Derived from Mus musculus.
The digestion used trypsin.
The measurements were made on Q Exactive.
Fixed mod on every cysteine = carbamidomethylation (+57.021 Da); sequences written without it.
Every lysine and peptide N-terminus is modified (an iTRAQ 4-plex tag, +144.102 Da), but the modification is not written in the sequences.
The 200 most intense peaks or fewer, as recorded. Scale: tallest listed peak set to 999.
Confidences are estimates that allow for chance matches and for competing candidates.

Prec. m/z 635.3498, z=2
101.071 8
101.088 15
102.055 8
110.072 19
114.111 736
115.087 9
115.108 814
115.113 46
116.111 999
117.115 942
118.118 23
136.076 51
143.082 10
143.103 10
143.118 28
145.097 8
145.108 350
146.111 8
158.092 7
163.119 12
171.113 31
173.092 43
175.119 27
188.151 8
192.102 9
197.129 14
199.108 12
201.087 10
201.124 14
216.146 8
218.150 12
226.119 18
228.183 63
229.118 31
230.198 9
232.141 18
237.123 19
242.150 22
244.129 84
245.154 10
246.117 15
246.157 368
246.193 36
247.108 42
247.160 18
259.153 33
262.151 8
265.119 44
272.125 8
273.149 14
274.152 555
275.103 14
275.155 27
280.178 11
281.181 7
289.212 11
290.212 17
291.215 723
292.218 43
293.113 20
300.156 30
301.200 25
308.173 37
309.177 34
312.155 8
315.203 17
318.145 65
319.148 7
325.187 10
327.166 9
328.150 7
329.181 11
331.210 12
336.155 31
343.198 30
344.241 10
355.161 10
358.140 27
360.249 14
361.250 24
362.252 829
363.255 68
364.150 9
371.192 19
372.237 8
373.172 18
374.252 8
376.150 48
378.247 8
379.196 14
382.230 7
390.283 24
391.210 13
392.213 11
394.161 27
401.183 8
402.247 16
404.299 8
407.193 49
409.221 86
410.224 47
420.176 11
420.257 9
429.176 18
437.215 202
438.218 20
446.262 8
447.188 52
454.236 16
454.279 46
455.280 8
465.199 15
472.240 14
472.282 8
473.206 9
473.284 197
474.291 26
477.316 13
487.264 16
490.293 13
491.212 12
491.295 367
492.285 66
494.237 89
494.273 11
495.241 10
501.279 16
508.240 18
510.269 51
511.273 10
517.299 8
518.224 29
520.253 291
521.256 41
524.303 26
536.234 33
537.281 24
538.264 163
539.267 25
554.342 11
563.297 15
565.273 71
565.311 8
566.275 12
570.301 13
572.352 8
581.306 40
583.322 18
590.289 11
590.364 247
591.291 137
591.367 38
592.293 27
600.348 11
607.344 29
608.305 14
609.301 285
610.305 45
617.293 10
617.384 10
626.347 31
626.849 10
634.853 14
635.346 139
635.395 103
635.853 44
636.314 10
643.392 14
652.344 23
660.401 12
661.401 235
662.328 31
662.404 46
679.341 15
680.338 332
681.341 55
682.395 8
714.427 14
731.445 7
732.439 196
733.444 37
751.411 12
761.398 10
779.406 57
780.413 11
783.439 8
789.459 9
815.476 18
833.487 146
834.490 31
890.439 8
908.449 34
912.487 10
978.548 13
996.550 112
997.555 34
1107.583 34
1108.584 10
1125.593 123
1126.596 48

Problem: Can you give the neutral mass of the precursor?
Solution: The calculation (m/z − 1.00728) × 2 returns 1268.685 Da.

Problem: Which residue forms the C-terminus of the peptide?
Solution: Lysine, written K.

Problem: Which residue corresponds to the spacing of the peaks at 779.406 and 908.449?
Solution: The peaks are 129.043 apart, matching glutamate (E) with residue mass 129.043.

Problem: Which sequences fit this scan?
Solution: EYTAAVEAK
ID confidence: 0.99

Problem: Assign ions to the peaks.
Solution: [(116.111, "tag reporter"), (117.115, "tag reporter"), (362.252, "y2"), (115.108, "tag reporter"), (114.111, "tag reporter"), (291.215, "y1"), (274.152, "b1"), (246.157, "a1"), (491.295, "y3"), (145.108, "tag ion"), (680.338, "b5"), (520.253, "b3-H2O"), (609.301, "b4"), (590.364, "y4"), (661.401, "y5"), (437.215, "b2"), (473.284, "y3-H2O"), (732.439, "y6"), (538.264, "b3"), (833.487, "y7"), (591.291, "b4-H2O"), (996.550, "y8"), (409.221, "a2"), (244.129, "int TAA"), (363.255, "y2 isotope"), (318.145, "int YTA-H2O"), (779.406, "b6"), (681.341, "b5 isotope"), (136.076, "imm(Y)"), (510.269, "a3"), (407.193, "int YTAA"), (410.224, "a2 isotope"), (662.404, "y5 isotope"), (115.113, "tag reporter"), (610.305, "b4 isotope"), (265.119, "int YT"), (173.092, "int TA"), (292.218, "y1 isotope"), (247.108, "int YT-H2O"), (521.256, "b3-H2O isotope"), (581.306, "a4"), (591.367, "y4 isotope"), (733.444, "y6 isotope"), (997.555, "y8 isotope"), (908.449, "b7"), (834.490, "y7 isotope"), (626.347, "precursor-H2O 2+"), (662.328, "b5-H2O"), (229.118, "int VE"), (171.113, "int AV"), (336.155, "int YTA"), (343.198, "int TAAV"), (300.156, "int AVE"), (143.118, "int AV-CO"), (592.293, "b4-H2O isotope"), (275.155, "b1 isotope"), (474.291, "y3-H2O isotope"), (539.267, "b3 isotope"), (118.118, "tag reporter isotope"), (652.344, "a5"), (242.150, "int AAV"), (438.218, "b2 isotope"), (237.123, "int YT-CO"), (371.192, "int AAVE"), (815.476, "y7-H2O"), (226.119, "int TAA-H2O"), (247.160, "a1 isotope"), (201.124, "int VE-CO"), (714.427, "y6-H2O"), (643.392, "y5-H2O"), (978.548, "y8-H2O"), (751.411, "a6"), (780.413, "b6 isotope"), (143.082, "int AA"), (761.398, "b6-H2O"), (201.087, "int EA"), (344.241, "y2-H2O"), (626.849, "precursor-H2O 2+ isotope"), (511.273, "a3 isotope"), (115.087, "int AA-CO"), (102.055, "imm(E)"), (145.097, "int TA-CO"), (572.352, "y4-H2O"), (146.111, "tag ion isotope"), (890.439, "b7-H2O"), (319.148, "int YTA-H2O isotope")]

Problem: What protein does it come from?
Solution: Prohibitin-2 (Phb2, O35129), residues 192 to 200.

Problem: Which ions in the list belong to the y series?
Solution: y1, y2, y3, y4, y5, y6, y7 and y8.